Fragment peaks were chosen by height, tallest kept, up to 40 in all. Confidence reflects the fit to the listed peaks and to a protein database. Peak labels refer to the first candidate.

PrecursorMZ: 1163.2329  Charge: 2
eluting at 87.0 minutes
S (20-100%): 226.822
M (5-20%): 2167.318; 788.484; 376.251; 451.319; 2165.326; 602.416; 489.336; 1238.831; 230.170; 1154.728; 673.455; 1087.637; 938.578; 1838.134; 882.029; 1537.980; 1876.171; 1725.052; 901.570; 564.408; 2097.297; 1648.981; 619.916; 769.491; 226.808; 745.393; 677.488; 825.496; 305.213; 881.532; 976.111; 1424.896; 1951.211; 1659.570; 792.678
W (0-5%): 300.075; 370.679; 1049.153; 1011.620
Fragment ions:
451.32	y1
564.41	y2
677.49	y3
1238.83	y5
1424.90	y7
1537.98	y8
769.49	y8^2
376.25	b1
489.34	b2
602.42	b3
673.46	b4
788.48	b5
901.57	b6
1087.64	b8
1648.98	b10
881.53	b11^2
1154.73	precursor-NH3^2
305.21	intact tag
882.03	b11^2 iso1
Proposed sequence: (tmtpro)-ALLADIADK(tmtpro)ELLK(tmtpro)
ID confidence: very high
PTMs: a TMTpro tag on the N-terminus, a TMTpro tag on K9 and a TMTpro tag on K13
Explained intensity: 44%
Cleavages seen: 10 of 12
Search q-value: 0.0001
From protein: Polyribonucleotide nucleotidyltransferase (pnp, Q6MMS2)
Protein's organism: Bdellovibrio bacteriovorus
Precursor neutral mass: 2324.451 Da
Stretches of unproven order: A7-D8, K9-E10

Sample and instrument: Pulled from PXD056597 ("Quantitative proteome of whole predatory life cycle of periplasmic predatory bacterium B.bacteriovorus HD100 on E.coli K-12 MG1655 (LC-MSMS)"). Material from Bdellovibrio bacteriovorus HD100 was analysed. The protease here was trypsin. Tandem mass spectra were obtained on Orbitrap Fusion Lumos.